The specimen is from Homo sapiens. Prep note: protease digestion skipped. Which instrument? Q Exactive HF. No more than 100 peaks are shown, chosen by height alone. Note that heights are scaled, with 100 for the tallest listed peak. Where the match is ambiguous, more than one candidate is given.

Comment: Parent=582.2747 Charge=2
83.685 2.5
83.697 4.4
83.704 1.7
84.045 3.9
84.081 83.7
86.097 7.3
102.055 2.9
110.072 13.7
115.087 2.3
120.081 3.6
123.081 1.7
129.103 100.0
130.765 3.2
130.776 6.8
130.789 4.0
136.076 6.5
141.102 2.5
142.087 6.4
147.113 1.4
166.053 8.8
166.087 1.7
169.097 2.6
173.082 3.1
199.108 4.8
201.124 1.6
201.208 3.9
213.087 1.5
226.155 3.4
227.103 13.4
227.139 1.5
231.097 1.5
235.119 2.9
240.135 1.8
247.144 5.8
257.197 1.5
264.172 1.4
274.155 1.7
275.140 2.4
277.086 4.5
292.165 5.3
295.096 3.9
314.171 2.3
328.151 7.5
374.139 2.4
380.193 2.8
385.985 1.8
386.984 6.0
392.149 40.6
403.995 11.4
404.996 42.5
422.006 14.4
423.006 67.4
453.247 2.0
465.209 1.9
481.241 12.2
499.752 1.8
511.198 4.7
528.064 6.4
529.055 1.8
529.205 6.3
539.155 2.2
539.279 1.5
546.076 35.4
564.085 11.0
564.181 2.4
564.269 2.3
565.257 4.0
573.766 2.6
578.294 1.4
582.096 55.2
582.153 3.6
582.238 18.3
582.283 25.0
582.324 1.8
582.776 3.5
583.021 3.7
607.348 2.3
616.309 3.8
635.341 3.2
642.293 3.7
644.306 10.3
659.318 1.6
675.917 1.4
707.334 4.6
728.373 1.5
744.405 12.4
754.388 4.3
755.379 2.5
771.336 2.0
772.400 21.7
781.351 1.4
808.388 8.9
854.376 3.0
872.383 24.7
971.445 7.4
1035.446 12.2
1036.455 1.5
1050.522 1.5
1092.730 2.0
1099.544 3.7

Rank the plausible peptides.
KYTEIHPEM(+15.99) (confidence 99%)

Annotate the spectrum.
- E-H2O immonium, 84.05
- K-NH3 immonium, 84.08
- L/I immonium, 86.10
- E immonium, 102.06
- H immonium, 110.07
- Y immonium, 136.08
- y1, 166.05
- y2-CH4SO, 231.10
- a2, 264.17
- b2-H2O, 274.16
- b2-NH3, 275.14
- y2-H2O, 277.09
- b2, 292.17
- y2, 295.10
- y3-CH4SO, 328.15
- y3-H2O, 374.14
- int(EIH), 380.19
- y3, 392.15
- y4-CH4SO, 465.21
- int(TEIH), 481.24
- b8++, 499.75
- y4-H2O, 511.20
- y4, 529.21
- precursor-NH3++, 573.77
- y5-CH4SO, 578.29
- a5, 607.35
- b5, 635.34
- y5, 642.29
- y6-CH4SO, 707.33
- a6, 744.41
- b6-H2O, 754.39
- b6-NH3, 755.38
- y6, 771.34
- b6, 772.40
- y7-CH4SO, 808.39
- y7-H2O, 854.38
- y7, 872.38
- y8-CH4SO, 971.45
- y8, 1035.45
- y8 isotope, 1036.46

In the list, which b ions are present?
b2, b5, b6 and b8.

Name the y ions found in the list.
y1, y2, y3, y4, y5, y6, y7 and y8.

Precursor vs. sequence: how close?
That is an error of +1.7 ppm, since the calculated m/z is 582.2737.

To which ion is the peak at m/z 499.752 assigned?
Identity of m/z 499.752: b8++ - the first 8 residues (KYTEIHPE), charge 2+.